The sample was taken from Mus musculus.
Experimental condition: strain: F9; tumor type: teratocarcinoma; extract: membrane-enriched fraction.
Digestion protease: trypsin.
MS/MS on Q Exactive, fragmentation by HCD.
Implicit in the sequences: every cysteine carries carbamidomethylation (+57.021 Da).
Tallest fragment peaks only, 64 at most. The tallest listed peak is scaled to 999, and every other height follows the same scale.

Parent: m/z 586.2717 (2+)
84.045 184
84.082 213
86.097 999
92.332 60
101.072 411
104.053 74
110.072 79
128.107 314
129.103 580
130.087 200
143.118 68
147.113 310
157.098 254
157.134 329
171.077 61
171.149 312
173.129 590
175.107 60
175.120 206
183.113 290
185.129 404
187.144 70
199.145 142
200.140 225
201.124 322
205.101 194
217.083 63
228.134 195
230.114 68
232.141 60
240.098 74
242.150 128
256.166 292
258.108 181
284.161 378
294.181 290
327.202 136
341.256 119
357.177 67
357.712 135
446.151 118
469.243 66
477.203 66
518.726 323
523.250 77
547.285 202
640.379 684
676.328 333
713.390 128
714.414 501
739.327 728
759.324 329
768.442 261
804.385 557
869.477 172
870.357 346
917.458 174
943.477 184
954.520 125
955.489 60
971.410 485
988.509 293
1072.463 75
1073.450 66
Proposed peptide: VTTMSENDFK, near certain
Calculated mass: 1170.5227 Da
Explained intensity: 32%
Bond coverage: 6 of 9
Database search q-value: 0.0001
Source protein: Junctional adhesion molecule B (Jam2, Q9JI59)
Protein's organism: Mus musculus
Order not shown by the fragments: T3-M4, S5-E6, N7-D8
Explained peaks: 739.327 [y6], 173.129 [a2], 129.103 [y1-18], 971.410 [y8], 284.161 [b3-18], 201.124 [b2], 147.113 [y1], 294.181 [y2], 183.113 [b2-18], 84.082 [K-17 immonium], 130.087 [y1-17], 84.045 [E-18 immonium], 446.151 [internal-SEND], 523.250 [y4], 1072.463 [y9], 104.053 [M immonium], 477.203 [y8-18^2]